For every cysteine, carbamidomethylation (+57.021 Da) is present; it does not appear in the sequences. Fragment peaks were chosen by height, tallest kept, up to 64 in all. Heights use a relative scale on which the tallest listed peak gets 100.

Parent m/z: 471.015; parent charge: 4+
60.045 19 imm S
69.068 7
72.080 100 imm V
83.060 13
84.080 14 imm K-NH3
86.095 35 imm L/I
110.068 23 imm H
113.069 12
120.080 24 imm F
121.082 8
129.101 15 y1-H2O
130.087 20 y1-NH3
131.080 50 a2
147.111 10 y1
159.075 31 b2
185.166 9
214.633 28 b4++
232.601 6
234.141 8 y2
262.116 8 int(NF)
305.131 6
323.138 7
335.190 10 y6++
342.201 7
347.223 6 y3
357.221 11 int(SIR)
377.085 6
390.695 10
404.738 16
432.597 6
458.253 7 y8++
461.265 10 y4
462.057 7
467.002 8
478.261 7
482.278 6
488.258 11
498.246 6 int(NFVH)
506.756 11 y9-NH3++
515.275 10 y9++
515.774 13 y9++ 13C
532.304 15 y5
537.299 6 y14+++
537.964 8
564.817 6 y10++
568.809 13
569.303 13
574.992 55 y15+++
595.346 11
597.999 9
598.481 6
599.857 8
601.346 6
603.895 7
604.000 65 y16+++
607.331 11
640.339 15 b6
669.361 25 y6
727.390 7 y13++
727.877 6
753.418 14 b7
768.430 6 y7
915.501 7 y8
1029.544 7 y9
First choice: ASIRPDIVNFVHANISK, 99%
Calculated mass: 1880.0268 Da | Share of listed intensity explained: 74% | Cleavages seen: 15 of 16 | Source protein: 60S ribosomal protein L4 (L484_003849, W9S2S7) | Residues: 36-52

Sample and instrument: Taxonomy: Morus alba. Recorded for this sample: material: suspension culture cells; extract: total protein, phenol extraction, tryptic digest. Cleavage enzyme: trypsin. Instrument used: 6550 iFunnel Q-TOF LC/MS. Fragmentation used: CID.